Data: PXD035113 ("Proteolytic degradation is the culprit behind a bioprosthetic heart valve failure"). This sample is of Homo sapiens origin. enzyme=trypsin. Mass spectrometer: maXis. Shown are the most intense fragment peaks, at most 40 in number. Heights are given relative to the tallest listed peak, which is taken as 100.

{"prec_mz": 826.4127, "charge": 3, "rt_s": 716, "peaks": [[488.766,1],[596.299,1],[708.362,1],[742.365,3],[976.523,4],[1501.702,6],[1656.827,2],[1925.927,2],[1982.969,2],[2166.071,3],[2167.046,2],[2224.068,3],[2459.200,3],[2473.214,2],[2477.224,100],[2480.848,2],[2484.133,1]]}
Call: GPVGPSGPP(+15.99)GKDGTSGHP(+15.99)GPIGPP(+15.99)GPR - 25%
Precursor neutral mass: 2476.216 Da
Identified fragments: [(488.766, "y10^2+"), (708.362, "y15^2+"), (976.523, "y10"), (1501.702, "b17"), (1925.927, "y20"), (1982.969, "y21"), (2167.046, "y23"), (2224.068, "y24"), (2477.224, "p")]